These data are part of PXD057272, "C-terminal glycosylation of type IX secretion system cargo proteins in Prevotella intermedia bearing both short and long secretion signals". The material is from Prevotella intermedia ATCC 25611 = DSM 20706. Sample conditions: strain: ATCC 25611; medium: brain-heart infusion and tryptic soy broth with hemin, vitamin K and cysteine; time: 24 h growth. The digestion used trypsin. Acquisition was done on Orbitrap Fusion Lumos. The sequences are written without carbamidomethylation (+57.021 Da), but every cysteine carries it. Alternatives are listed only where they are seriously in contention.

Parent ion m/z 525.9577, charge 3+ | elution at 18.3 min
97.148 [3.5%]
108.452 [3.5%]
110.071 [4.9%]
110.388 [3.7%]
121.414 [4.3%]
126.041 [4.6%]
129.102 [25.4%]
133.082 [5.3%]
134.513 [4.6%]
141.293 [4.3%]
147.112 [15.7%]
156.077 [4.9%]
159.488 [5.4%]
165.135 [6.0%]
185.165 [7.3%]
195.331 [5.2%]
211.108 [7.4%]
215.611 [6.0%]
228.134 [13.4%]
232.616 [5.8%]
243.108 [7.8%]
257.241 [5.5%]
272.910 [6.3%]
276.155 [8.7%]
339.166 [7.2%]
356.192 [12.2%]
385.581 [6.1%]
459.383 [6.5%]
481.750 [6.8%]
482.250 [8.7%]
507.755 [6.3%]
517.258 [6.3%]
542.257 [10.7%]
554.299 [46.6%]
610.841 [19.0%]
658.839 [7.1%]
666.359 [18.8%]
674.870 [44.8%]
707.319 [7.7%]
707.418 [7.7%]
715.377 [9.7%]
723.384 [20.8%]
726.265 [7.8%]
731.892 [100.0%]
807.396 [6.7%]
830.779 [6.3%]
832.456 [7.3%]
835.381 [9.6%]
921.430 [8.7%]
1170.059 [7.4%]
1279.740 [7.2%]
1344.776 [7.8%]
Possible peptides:
#1 INQIPRPSKHEEK | confident
Calculated mass: 1574.8529 Da | Error: -1.0 ppm | Backbone bonds with an ion: 7 of 12 | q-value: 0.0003 | Observed mass: 1574.851 Da
Matched peaks: y1 at 147.112 | y2 at 276.155 | y4 at 542.257 | y9++ at 554.299 | y10++ at 610.841 | y11++ at 674.870 | y12++ at 731.892 | b2 at 228.134 | b3 at 356.192 | b12++ at 715.377 | y1-H2O at 129.102 | y11-NH3++ at 666.359 | y12-NH3++ at 723.384 | b2-NH3 at 211.108 | b3-NH3 at 339.166 | internal NQ at 243.108 | imm H at 110.071